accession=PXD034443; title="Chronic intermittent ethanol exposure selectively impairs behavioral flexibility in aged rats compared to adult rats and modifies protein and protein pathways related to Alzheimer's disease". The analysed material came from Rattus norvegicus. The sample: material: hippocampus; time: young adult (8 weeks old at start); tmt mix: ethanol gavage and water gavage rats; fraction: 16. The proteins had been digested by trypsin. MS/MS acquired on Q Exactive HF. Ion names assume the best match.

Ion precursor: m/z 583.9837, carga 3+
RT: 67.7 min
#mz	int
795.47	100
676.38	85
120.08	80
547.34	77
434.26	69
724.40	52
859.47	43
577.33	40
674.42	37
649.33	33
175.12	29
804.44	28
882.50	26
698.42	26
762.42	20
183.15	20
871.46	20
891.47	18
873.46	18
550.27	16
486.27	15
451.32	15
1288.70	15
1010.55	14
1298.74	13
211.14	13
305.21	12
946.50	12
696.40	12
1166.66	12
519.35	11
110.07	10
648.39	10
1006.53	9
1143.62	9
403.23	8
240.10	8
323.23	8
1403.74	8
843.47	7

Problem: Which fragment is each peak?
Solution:
175.12: y1
183.15: internal PL-CO
211.14: internal PL
305.21: intact tag
403.23: y3
434.26: b1
486.27: y4-CH4SO
519.35: a2
547.34: b2
550.27: y4
648.39: a3
649.33: y5
676.38: b3
698.42: y6-CH4SO
762.42: y6
795.47: y7-CH4SO
804.44: b4
859.47: y7
873.46: b5-H2O
882.50: y8-CH4SO
891.47: b5
946.50: y8

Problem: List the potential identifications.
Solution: (tmtpro)-EIEQSPLVM(ox)LDR
Certainty: almost certain, 99%

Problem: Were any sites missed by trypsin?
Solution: Missed sites: 0.

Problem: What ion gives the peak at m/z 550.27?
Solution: Ion y4 is the peak at m/z 550.27: the last 4 residues (MLDR), charge 1+.

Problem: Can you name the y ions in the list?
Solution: y1, y3, y4, y5, y6, y7 and y8.